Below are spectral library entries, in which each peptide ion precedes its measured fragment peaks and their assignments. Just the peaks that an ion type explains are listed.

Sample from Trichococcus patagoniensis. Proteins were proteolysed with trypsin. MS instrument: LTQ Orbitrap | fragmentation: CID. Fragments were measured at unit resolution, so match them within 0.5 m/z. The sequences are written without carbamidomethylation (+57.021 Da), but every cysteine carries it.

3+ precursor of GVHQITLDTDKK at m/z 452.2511
275.3  55 "y2"
318.6  15 "b6(2+)"
400.4  77 "y10(3+)"
432.7  20 "b8(2+)"
483.1  12 "b9(2+)"
491.2  19 "y4"
531.6  52 "y9(2+)"
540.7  85 "b10(2+)"
600.0  100 "y10(2+)"
606.4  68 "y5"
607.4  20 "y5 iso1"
636.2  35 "b6"
719.3  35 "y6"
749.3  21 "b7"
Confidence in the match: near certain, 99%

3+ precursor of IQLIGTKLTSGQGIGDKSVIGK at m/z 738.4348
242.1  3 "b2"
623.3  3 "y13(2+)"
631.4  4 "y6"
658.1  16 "y20(3+)"
695.1  9 "y21-NH3(3+) or y21-H2O(3+)"
700.9  8 "y21(3+)"
721.4  3 "y15-H2O(2+)"
730.5  4 "y15(2+)"
794.5  3 "y16(2+)"
803.4  7 "y8"
804.5  2 "y8 iso1"
845.1  5 "y17(2+)"
873.4  33 "y18(2+)"
921.1  5 "y19-H2O(2+)"
930.2  41 "y19(2+)"
973.4  5 "y10"
977.7  11 "y20-H2O(2+)"
986.7  100 "y20(2+)"
1005.5  3 "b20(2+)"
1034.0  3 "b21(2+)"
1050.5  2 "y21(2+)"
Confidence in the match: near certain, 99%

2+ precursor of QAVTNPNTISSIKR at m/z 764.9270
496.1  2 "b5-H2O"
565.3  2 "y10(2+)"
590.4  3 "y5"
665.2  4 "y12(2+)"
703.4  2 "y6"
756.3  100 "prec-H2O(2+)"
1015.5  24 "y9"
1016.6  1 "y9 iso1"
1129.6  3 "y10"
1230.4  7 "y11"
1231.3  1 "y11 iso1"
1336.6  2 "b13-H2O"
Confidence in the match: near certain, 99%

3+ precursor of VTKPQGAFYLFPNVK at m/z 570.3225
341.8  41 "b7(2+)"
426.2  76 "b4"
441.1  100 "y7(2+)"
457.0  77 "y4"
526.3  54 "a5"
536.2  63 "b5-H2O"
554.3  46 "b5"
626.8  45 "b11(2+)"
682.2  47 "b7"
691.1  13 "y12(2+)"
829.3  20 "b8"
992.3  17 "b9"
Confidence in the match: near certain, 98%